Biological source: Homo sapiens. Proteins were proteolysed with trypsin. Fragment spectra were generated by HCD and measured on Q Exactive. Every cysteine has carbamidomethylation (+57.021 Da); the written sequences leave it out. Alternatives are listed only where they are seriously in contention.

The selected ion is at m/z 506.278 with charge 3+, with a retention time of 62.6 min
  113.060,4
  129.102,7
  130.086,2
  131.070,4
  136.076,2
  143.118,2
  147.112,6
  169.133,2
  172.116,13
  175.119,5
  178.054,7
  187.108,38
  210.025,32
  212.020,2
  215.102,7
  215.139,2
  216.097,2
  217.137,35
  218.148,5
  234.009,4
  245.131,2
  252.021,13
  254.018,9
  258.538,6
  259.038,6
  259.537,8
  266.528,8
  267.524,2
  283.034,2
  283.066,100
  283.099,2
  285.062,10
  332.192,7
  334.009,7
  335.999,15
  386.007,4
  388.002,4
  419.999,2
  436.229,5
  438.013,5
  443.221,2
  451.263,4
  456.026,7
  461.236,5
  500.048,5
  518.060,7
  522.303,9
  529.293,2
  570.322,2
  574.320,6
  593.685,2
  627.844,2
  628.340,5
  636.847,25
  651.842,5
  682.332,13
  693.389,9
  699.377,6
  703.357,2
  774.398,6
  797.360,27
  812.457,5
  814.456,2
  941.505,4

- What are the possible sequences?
  MIQRLTAEIENAK (confidence 99%)

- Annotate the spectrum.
  y1 +K = 147.112, y2 +A = 218.148, y3 +N = 332.192, y4 +E = 461.236, y5 +I = 574.320, y6 +E = 703.357, y7 +A = 774.398, y11++ = 636.847, y12++ +I = 693.389, b2 +MI = 245.131, b4 +QR = 529.293, b7 +LTA = 814.456, y1-H2O = 129.102, y1-NH3 = 130.086, y4-H2O = 443.221, y11-H2O++ = 627.844, y11-NH3++ = 628.340, a2 = 217.137

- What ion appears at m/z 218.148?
  That's y2 at m/z 218.148, in other words the last 2 residues (AK), charge 1+.

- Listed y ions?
  y1, y2, y3, y4, y5, y6, y7, y11 and y12.

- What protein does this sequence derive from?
  Keratin, type II cuticular Hb5 (KRT85, P78386), residues 345 to 357.

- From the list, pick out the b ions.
  b2, b4 and b7.